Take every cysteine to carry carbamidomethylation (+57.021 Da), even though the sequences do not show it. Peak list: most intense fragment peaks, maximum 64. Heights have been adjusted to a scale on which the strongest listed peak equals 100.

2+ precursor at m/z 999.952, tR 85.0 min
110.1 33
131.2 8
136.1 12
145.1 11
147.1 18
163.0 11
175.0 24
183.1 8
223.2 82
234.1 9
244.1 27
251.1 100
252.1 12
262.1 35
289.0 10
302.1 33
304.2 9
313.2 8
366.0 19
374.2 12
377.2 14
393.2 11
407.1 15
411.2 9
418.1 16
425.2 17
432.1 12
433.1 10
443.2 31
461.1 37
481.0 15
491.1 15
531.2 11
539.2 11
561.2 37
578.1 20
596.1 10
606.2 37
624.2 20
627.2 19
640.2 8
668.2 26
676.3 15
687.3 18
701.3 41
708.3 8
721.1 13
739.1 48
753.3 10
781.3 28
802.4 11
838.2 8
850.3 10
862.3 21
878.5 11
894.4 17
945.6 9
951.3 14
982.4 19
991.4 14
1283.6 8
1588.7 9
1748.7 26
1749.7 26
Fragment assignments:
175.0 → y1
223.2 → a2
234.1 → b2-NH3
251.1 → b2
304.2 → y2
393.2 → b3-H2O
411.2 → b3
432.1 → y3
539.2 → b4
561.2 → y4
640.2 → a5
668.2 → b5
676.3 → y5
753.3 → a6
781.3 → b6
862.3 → y6
894.4 → b7
991.4 → y7
1588.7 → y12
1748.7 → y13
1749.7 → y13 isotope
Plausible peptides:
- HLCQEIINEWDEQER	0.99
PTMs: only the fixed ones
Elemental formula: C84H127N25O30S
Calculated monoisotopic mass: 1997.8901 Da
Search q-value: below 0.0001
Protein: Midasin (Mdn1, A2ANY6)
Protein positions: 3517-3531
Species: Mus musculus
Precursor neutral mass: 1997.889 Da
Residues whose order the peaks leave open: H1-L2

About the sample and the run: Material from Mus musculus was analysed. Conditions of this sample: material: foetal testis; time: embryonic day 16.5; genotype: Spocd1 HA-tagged (Spocd1HA/+); treatment: benzonase; extract: anti-HA immunoprecipitation. Digestion protease: trypsin. Instrument: Orbitrap Fusion Lumos (fragmentation by HCD). The fragment scans are low resolution (about ±0.5 m/z).